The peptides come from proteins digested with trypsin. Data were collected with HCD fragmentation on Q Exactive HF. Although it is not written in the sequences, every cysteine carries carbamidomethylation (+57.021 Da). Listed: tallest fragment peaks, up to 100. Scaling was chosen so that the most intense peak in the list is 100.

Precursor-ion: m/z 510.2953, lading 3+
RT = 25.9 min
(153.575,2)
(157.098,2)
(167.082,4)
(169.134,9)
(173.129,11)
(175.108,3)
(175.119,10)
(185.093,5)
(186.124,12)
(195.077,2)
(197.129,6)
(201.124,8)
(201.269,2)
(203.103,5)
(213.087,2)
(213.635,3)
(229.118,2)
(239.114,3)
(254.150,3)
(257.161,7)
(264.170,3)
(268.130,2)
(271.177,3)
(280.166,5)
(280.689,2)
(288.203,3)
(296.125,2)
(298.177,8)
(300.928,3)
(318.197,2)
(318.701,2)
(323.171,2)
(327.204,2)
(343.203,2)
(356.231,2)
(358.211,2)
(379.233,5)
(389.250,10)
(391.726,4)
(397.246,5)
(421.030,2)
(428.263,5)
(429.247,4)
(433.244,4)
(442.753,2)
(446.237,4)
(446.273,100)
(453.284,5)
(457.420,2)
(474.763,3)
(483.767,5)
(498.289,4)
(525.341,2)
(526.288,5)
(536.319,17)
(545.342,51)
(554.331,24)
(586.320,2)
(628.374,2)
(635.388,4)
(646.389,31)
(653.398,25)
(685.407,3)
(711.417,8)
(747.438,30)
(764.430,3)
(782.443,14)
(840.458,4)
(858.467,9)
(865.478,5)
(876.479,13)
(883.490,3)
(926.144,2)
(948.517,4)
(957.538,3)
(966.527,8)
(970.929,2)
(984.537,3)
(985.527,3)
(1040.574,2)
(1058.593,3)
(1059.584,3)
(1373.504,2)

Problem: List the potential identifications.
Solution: AGKPVTVETTVGTLR
P(correct): 99%

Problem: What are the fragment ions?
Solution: y1 175.119, y2 288.203, y3 389.250, y4 446.273, y5 545.342, y6 646.389, y7 747.438, y8 876.479, b3 257.161, b5 453.284, b6 554.331, b7 653.398, b7++ 327.204, b8 782.443, b8++ 391.726, b9 883.490, b10 984.537, y2-NH3 271.177, y3-H2O++ 186.124, y4-H2O 428.263, y4-NH3 429.247, y5-H2O++ 264.170, y6-H2O 628.374, y8-H2O 858.467, y9-H2O 957.538, y10-H2O 1058.593, b6-H2O 536.319, b7-H2O 635.388, b7-H2O++ 318.197, b8-H2O 764.430, b9-H2O 865.478, b9-H2O++ 433.244, b10-H2O 966.527, b10-H2O++ 483.767, int VG 157.098, int PV-CO 169.134, int VT-CO 173.129, int TT-CO 175.108, int TT-H2O 185.093, int PV 197.129, int VT 201.124, int TT 203.103, int VE 229.118, int PVT-H2O 280.166, int PVT 298.177, int PVTV 397.246, int PVTVE 526.288